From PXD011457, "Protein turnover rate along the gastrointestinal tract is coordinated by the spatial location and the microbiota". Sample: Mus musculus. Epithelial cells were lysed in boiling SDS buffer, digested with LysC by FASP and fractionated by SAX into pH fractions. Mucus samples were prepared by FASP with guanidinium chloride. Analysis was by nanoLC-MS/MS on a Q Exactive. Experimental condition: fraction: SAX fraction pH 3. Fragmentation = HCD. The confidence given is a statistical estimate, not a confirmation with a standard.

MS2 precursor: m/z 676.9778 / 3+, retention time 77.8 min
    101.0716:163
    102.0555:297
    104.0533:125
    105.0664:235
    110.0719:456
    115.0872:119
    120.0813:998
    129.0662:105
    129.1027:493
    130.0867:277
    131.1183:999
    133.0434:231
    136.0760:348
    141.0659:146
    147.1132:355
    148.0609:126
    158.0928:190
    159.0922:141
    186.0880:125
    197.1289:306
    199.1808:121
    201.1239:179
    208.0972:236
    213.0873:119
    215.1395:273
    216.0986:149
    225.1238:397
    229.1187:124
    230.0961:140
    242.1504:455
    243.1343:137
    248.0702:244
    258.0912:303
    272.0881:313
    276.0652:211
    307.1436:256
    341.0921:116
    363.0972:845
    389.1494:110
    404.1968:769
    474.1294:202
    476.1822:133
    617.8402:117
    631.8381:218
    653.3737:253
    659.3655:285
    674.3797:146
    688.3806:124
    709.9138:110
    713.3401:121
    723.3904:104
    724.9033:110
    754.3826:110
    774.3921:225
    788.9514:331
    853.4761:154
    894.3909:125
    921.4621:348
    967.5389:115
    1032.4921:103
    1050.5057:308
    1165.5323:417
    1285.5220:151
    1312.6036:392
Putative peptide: LQSC[Carbamidomethyl]DLFDEFDRVPC[Carbamidomethyl]K
Posterior probability: 99%
Alternative assignments: none
Mods: carbamidomethylation on C4 and carbamidomethylation on C15
Formula: C87H133N23O29S2
Calculated mass: 2027.9081 Da
Precursor mass error: +1.7 ppm
Share of listed intensity explained: 49%
Bonds covered: 11 of 15
Protein: Type 2 lactosamine alpha-2,3-sialyltransferase (St3gal6, Q8VIB3)
Position in protein: 101-116
Observed mass: 2027.912 Da
What each peak is: 120.0813 is imm. F, 363.0972 is internal SC[Carbamidomethyl]D, 404.1968 is y3, 129.1027 is y1-18, 242.1504 is b2, 1165.5323 is y9, 225.1238 is b2-17, 1312.6036 is y10, 147.1132 is y1, 921.4621 is y7, 1050.5057 is y8, 102.0555 is imm. E, 659.3655 is y5, 130.0867 is y1-17, 307.1436 is y2, 133.0434 is imm. C(cam), 774.3921 is y6, 101.0716 is imm. Q, 476.1822 is internal SC[Carbamidomethyl]DL, 894.3909 is y14^2, 713.3401 is y11^2, 389.1494 is internal C[Carbamidomethyl]DL, 1032.4921 is y8-18